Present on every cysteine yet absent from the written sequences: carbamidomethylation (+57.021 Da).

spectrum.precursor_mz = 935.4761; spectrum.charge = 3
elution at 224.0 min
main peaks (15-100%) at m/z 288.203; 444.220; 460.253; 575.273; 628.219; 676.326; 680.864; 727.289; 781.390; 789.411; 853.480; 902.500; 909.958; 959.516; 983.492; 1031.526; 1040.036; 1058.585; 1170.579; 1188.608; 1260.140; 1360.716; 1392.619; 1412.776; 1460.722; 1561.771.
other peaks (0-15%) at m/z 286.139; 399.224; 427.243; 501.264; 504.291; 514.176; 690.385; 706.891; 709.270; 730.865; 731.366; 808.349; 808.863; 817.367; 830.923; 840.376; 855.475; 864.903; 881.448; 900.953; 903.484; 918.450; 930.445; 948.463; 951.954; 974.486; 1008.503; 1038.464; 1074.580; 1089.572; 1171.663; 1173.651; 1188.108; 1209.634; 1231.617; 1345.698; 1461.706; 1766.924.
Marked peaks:
y2	288.203
y4	460.253
y5	575.273
y6	676.326
y7	789.411
y8	902.500
y9	959.516
y10	1058.585
y11	1171.663
y14	1412.776
y14^2+	706.891
y17	1766.924
y22^2+	1188.108
y23^2+	1231.617
y24^2+	1260.140
b3	286.139
b10	1038.464
b13	1392.619
b16^2+	817.367
b19^2+	951.954
b20^2+	1008.503
b17-H2O^2+	864.903
y22^2+ isotope	1188.608
Top hit: DGIGSGWVEHPEQPGSLVGLLTDGDLR
Match confidence: strong
Chemical formula: C122H190N34O42; Calculated mass: 2803.3777 Da; Error: +10.3 ppm; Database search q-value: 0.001; Precursor neutral mass: 2803.406 Da; Residues whose order the peaks leave open: D1-I3, G6-H10, P11-Q13, P14-S16, G24-D25, L26-R27

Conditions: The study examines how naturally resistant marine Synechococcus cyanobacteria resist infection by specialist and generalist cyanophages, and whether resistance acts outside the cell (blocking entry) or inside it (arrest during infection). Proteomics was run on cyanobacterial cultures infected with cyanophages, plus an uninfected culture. Recorded for this sample: organism: Synechococcus; treatment: cyanophage infection. The protease here was trypsin. For these measurements the instrument was Q Exactive and fragmentation was done by HCD.